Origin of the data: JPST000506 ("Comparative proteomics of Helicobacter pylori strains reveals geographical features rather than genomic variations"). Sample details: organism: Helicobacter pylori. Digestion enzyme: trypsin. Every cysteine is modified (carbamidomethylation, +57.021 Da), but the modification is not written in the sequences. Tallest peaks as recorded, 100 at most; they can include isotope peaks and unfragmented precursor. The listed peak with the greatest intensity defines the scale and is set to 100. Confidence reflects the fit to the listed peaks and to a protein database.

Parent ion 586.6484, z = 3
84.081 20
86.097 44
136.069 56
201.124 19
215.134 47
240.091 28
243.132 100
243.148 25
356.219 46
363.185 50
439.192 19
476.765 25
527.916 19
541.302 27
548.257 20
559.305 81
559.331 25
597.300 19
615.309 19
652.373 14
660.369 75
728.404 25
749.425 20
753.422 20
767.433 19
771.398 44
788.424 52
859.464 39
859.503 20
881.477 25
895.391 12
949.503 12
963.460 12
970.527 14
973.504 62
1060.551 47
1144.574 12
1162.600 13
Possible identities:
1) IEIIQTSNAQTPVTDK (60%)
2) IEILQTSNAQTPVTDK (35%)
The I/L forms fit the peaks equally well.
Peaks accounted for for the leading candidate: 84.081 (imm(K-NH3)); 86.097 (imm(L/I)); 201.124 (int VT); 215.134 (a2); 243.132 (b2); 356.219 (b3); 363.185 (y3); 541.302 (y5-H2O); 559.305 (y5); 660.369 (y6); 749.425 (y14-H2O^2); 767.433 (b7-H2O); 771.398 (y7-NH3); 788.424 (y7); 859.464 (y8); 881.477 (b8-H2O); 970.527 (b9); 973.504 (y9); 1060.551 (y10); 1144.574 (y11-NH3)